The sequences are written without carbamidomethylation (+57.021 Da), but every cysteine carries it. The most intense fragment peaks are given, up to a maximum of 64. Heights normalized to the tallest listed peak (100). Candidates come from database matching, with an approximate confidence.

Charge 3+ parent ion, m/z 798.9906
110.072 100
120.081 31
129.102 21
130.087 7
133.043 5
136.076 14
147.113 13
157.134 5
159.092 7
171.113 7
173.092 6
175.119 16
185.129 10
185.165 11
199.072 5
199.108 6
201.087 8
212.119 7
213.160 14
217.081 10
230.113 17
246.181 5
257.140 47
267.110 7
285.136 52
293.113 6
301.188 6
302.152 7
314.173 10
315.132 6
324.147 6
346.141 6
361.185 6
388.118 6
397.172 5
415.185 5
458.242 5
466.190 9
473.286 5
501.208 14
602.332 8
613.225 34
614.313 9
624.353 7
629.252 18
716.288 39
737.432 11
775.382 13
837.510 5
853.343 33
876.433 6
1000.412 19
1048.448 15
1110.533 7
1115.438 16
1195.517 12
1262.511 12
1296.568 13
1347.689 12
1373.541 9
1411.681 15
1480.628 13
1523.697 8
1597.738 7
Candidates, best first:
1. HFSEIM[Oxidation]EDQFDFHSYCMR, probability 99%
Modified residues: oxidation on M6
Formula: C104H143N27O33S3
Monoisotopic mass: 2393.9504 Da
Explained intensity: 52%
Cleavages seen: 10 of 17
Observed mass: 2393.950 Da
Residues the ladder does not order: H1-F2, S3-E4, I5-Q9, C16-M17
Peaks accounted for: immonium H (110.072), immonium F (120.081), immonium C(cam) (133.043), immonium Y (136.076), y1 (175.119), internal-SE-H2O (199.072), internal-SE (217.081), a2 (257.140), b2 (285.136), y4++ (315.132), y3 (466.190), b4 (501.208), y4 (629.252), y5 (716.288), y6 (853.343), y7 (1000.412), y8 (1115.438), y9 (1262.511), y10-NH3 (1373.541)

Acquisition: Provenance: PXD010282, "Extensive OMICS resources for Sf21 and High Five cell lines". The study's record names Spodoptera frugiperda and Trichoplusia ni. Experimental condition: strain: Sf21; material: cells; extract: tryptic peptides, high pH reversed-phase prefractionated; method: MaxQuant Andromeda peak list, HCD FTMS. The protease here was trypsin. Peaks come from MaxQuant's processed lists, in which most multiply charged fragments are given as 1+.